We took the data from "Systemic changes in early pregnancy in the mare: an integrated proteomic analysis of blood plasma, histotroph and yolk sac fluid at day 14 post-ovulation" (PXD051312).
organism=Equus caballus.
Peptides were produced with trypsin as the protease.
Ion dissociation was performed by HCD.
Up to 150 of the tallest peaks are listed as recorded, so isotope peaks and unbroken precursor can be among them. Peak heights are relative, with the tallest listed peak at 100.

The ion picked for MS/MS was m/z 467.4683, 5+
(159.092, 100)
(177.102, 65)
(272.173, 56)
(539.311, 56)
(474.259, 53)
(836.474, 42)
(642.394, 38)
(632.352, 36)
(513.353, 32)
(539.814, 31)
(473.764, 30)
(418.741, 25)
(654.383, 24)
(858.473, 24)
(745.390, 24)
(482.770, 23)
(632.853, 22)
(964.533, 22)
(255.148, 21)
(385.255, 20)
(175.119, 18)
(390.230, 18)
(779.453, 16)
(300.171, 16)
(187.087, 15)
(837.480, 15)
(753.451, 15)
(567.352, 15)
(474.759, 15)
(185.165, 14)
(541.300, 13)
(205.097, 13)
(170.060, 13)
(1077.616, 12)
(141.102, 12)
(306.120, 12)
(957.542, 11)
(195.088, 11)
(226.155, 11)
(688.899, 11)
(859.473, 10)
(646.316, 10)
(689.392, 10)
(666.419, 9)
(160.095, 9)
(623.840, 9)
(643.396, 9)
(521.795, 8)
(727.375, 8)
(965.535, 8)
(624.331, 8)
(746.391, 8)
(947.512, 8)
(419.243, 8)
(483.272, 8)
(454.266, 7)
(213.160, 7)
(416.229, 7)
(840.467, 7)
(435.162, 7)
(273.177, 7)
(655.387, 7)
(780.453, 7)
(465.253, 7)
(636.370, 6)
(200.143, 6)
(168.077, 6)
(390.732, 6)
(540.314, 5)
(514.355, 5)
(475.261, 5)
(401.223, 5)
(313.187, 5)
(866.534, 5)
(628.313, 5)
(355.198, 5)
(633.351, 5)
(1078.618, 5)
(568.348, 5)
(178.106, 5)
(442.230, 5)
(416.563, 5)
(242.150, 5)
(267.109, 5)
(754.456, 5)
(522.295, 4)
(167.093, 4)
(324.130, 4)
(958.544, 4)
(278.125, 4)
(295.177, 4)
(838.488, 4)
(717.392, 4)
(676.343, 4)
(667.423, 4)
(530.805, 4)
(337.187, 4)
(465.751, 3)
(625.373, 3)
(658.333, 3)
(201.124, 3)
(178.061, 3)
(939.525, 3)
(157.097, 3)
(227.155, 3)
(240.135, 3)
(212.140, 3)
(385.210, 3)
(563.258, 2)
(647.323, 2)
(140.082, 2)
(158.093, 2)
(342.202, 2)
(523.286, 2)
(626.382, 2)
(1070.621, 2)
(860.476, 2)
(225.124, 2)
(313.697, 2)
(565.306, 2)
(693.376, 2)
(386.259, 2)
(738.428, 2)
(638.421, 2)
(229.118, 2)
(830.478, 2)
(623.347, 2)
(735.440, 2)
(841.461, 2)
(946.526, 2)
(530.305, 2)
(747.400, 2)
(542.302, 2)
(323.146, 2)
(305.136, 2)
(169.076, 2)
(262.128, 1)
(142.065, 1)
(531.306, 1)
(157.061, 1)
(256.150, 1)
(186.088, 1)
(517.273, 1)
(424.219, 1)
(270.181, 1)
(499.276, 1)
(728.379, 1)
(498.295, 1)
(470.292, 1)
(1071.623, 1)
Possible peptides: {"GFSPKEVLVLWLQGHEKLPR": 0.99}
Share of listed intensity explained: 83%
Bonds covered: 16 of 19
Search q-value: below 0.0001
Precursor neutral mass: 2332.305 Da
Stretches of unproven order: G1-F2, S3-K5
Fragment ions:
| m/z | ion |
|---|---|
| 158.093 | y1-NH3 |
| 159.092 | imm(W) |
| 160.095 | imm(W) isotope |
| 167.093 | int GH-CO |
| 175.119 | y1 |
| 177.102 | a2 |
| 178.106 | a2 isotope |
| 185.165 | int VL-CO |
| 186.088 | int QG |
| 187.087 | b2-H2O |
| 195.088 | int GH |
| 201.124 | int EV-CO |
| 205.097 | b2 |
| 213.160 | int VL |
| 226.155 | int PK |
| 229.118 | int EV |
| 242.150 | int LQ |
| 255.148 | y2-NH3 |
| 256.150 | y2-NH3 isotope |
| 267.109 | int HE |
| 272.173 | y2 |
| 273.177 | y2 isotope |
| 300.171 | int LW |
| 306.120 | int GHE-H2O |
| 313.187 | y5-NH3++ |
| 323.146 | int QGH |
| 324.130 | int GHE |
| 337.187 | int PKE-H2O |
| 342.202 | int EVL |
| 355.198 | int PKE |
| 385.255 | y3 |
| 386.259 | y3 isotope |
| 390.230 | y6++ |
| 390.732 | y6++ isotope |
| 418.741 | y7++ |
| 419.243 | y7++ isotope |
| 442.230 | int SPKE |
| 454.266 | int PKEV |
| 473.764 | y8-H2O++ |
| 474.259 | y8-NH3++ |
| 474.759 | y8-NH3++ isotope |
| 475.261 | y8-NH3++ 2nd isotope |
| 482.770 | y8++ |
| 483.272 | y8++ isotope |
| 513.353 | y4 |
| 514.355 | y4 isotope |
| 517.273 | b5 |
| 530.305 | y9-H2O++ |
| 539.311 | y9++ |
| 539.814 | y9++ isotope |
| 540.314 | y9++ 2nd isotope |
| 567.352 | int PKEVL |
| 623.347 | y10-H2O++ |
| 623.840 | y10-NH3++ |
| 625.373 | y5-NH3 |
| 626.382 | y5-NH3 isotope |
| 628.313 | b6-H2O |
| 632.352 | y10++ |
| 632.853 | y10++ isotope |
| 633.351 | y10++ 2nd isotope |
| 642.394 | y5 |
| 643.396 | y5 isotope |
| 646.316 | b6 |
| 647.323 | b6 isotope |
| 666.419 | int PKEVLV |
| 667.423 | int PKEVLV isotope |
| 688.899 | y11++ |
| 717.392 | a7 |
| 727.375 | b7-H2O |
| 728.379 | b7-H2O isotope |
| 738.428 | y12++ |
| 745.390 | b7 |
| 746.391 | b7 isotope |
| 747.400 | b7 2nd isotope |
| 779.453 | y6 |
| 780.453 | y6 isotope |
| 830.478 | a8 |
| 836.474 | y7 |
| 837.480 | y7 isotope |
| 838.488 | y7 2nd isotope |
| 840.467 | b8-H2O |
| 858.473 | b8 |
| 859.473 | b8 isotope |
| 860.476 | b8 2nd isotope |
| 939.525 | b9-H2O |
| 946.526 | y8-H2O |
| 947.512 | y8-NH3 |
| 957.542 | b9 |
| 958.544 | b9 isotope |
| 964.533 | y8 |
| 965.535 | y8 isotope |
| 1070.621 | b10 |
| 1071.623 | b10 isotope |
| 1077.616 | y9 |
| 1078.618 | y9 isotope |